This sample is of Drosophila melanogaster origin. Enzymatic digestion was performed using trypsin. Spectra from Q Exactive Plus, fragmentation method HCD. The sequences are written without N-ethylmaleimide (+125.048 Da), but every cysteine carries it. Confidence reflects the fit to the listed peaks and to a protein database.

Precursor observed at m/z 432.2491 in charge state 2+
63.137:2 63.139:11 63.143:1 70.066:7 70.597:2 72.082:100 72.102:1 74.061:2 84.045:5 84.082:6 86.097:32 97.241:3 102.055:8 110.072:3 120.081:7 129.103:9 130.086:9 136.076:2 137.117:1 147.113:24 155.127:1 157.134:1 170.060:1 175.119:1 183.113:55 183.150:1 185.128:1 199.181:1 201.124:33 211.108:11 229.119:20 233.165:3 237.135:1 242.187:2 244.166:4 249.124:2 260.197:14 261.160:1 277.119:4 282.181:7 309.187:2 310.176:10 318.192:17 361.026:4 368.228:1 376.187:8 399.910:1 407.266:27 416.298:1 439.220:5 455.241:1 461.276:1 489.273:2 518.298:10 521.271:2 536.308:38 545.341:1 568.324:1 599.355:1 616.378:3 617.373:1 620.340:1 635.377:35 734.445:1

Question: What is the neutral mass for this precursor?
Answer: It is 862.484 Da, since (m/z − 1.00728) × 2 gives that value.

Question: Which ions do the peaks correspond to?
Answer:
m/z 72.082: Imm-V
m/z 84.045: Imm-E-H2O
m/z 84.082: Imm-K-NH3
m/z 86.097: Imm-L/I
m/z 102.055: a(1)+
m/z 120.081: Imm-F
m/z 129.103: y(1)-H2O+
m/z 130.086: y(1)-NH3+
m/z 147.113: y(1)+
m/z 201.124: a(2)+
m/z 211.108: b(2)-H2O+
m/z 229.119: b(2)+
m/z 233.165: internal FL-CO
m/z 242.187: y(2)-H2O+
m/z 249.124: internal EF-CO
m/z 260.197: y(2)+
m/z 261.160: internal FL
m/z 277.119: internal EF
m/z 309.187: y(5)-H2O++
m/z 310.176: b(3)-H2O+
m/z 318.192: y(5)++
m/z 376.187: internal VEF
m/z 407.266: y(3)+
m/z 439.220: b(4)-H2O+
m/z 489.273: internal VEFL
m/z 518.298: y(4)-H2O+
m/z 536.308: y(4)+
m/z 617.373: y(5)-H2O+
m/z 635.377: y(5)+
m/z 734.445: y(6)+

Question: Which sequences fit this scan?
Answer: EVVEFLK
Reliability: 99%

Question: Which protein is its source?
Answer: ATP-dependent zinc metalloprotease YME1L (YME1L, F3YDF1), residues 318 to 324.

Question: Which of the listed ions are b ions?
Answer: b2.